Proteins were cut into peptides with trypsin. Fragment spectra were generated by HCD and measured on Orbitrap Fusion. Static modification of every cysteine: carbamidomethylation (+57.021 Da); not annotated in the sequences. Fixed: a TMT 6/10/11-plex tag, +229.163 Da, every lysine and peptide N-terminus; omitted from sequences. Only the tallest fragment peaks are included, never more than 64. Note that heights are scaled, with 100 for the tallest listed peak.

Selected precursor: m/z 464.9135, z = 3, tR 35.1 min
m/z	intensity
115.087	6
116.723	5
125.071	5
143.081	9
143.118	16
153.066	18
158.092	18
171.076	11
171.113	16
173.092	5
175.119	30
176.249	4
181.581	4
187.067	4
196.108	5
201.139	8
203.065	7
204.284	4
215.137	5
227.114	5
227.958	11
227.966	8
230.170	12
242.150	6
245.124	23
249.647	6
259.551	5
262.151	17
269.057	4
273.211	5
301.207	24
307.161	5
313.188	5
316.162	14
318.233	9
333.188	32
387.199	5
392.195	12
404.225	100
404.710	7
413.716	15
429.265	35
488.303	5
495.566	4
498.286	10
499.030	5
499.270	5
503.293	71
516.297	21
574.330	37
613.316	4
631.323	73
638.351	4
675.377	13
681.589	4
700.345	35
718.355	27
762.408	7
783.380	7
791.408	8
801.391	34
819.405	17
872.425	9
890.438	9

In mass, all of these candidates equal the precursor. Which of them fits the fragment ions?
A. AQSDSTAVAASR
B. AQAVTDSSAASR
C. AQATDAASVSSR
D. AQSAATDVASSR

Option A: AQSDSTAVAASR.

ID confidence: very strong
Ion assignments: 404.225: y4+; 631.323: b4+; 503.293: y5+; 574.330: y6+; 429.265: b2+; 700.345: b5-H2O+; 801.391: b6-H2O+; 333.188: y3+; 175.119: y1+; 718.355: b5+; 301.207: b1+; 245.124: y2-NH3+; 516.297: b3+; 158.092: y1-NH3+; 262.151: y2+; 819.405: b6+; 143.118: internal-AV-CO; 171.113: internal-AV; 316.162: y3-NH3+; 675.377: y7+; 230.170: intact tag; 498.286: b3-H2O+; 890.438: b7+; 143.081: internal-AA; 872.425: b7-H2O+; 791.408: a6+; 762.408: y8+; 203.065: internal-SD; 115.087: internal-AA-CO; 242.150: internal-AVA; 499.270: b3-NH3+; 273.211: a1+; 313.188: internal-AVAA; 488.303: a3+; 387.199: y4-NH3+; 173.092: internal-TA; 613.316: b4-H2O+